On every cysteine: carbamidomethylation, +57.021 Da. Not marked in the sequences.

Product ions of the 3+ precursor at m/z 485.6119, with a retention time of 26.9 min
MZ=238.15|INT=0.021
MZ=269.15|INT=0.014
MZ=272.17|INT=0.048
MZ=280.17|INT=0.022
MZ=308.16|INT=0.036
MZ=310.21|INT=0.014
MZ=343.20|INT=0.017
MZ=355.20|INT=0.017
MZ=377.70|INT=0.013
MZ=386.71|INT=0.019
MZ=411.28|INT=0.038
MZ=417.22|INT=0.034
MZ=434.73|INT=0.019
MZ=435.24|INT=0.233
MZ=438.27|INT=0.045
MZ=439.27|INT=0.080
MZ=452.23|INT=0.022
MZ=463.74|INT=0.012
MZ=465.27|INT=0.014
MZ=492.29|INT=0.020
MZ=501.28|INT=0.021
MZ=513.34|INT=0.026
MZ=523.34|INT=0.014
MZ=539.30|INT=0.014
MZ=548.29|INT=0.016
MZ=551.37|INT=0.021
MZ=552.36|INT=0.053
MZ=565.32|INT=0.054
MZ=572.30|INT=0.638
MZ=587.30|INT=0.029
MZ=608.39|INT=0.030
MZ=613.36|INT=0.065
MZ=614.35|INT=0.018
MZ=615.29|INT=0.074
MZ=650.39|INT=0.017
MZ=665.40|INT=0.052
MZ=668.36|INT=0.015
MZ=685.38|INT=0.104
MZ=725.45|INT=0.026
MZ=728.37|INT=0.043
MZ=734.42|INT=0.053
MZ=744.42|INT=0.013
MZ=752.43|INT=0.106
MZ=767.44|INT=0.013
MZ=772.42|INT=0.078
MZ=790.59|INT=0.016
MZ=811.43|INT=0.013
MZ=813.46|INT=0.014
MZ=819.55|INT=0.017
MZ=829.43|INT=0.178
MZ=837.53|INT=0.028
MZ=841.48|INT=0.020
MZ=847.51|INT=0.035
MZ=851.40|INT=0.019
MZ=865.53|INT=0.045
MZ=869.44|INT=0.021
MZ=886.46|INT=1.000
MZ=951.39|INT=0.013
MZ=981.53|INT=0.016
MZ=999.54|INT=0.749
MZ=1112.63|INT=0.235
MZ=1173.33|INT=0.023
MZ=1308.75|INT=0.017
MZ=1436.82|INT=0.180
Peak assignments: 272.17 -> y(2) +PR; 435.24 -> y(3) +Y; 572.30 -> y(4) +H; 685.38 -> y(5) +I; 772.42 -> y(6) +S; 386.71 -> y(6)^2; 829.43 -> y(7) +G; 886.46 -> y(8) +G; 999.54 -> y(9) +L; 1112.63 -> y(10) +L; 613.36 -> y(11)^2 +L; 343.20 -> b(3) +QTL; 668.36 -> y(5)-NH3; 377.70 -> y(6)-H2O^2; 811.43 -> y(7)-H2O; 869.44 -> y(8)-NH3; 434.73 -> y(8)-H2O^2; 981.53 -> y(9)-H2O; 548.29 -> y(10)-NH3^2; 1308.75 -> y(12)-H2O; 438.27 -> b(4)-H2O; 439.27 -> b(4)-NH3; 608.39 -> b(6)-H2O; 665.40 -> b(7)-H2O; 752.43 -> b(8)-H2O; 865.53 -> b(9)-H2O
Possible identities:
- QTLLLGGSIHYPR (99%)
Molecular formula: C66H107N19O18
Precursor mass error: +6.7 ppm
Explained intensity: 78%
Cleavages seen: 10 of 12
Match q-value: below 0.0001
Neutral mass: 1453.814 Da
Order not fixed by the main ion series: Q1-T2, P12-R13

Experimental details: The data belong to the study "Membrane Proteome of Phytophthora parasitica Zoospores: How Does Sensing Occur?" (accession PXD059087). The sample was obtained from Phytophthora nicotianae. Sample conditions: material: zoospore flagella membrane fraction; time: zoospore stage; medium: V8 liquid medium, then 2% water agar for 7 days, zoospores released in water; extract: membrane-enriched (Mem-PER), SDS-PAGE gel band in-gel tryptic digest. The enzyme used for digestion was trypsin. Spectra from timsTOF Pro.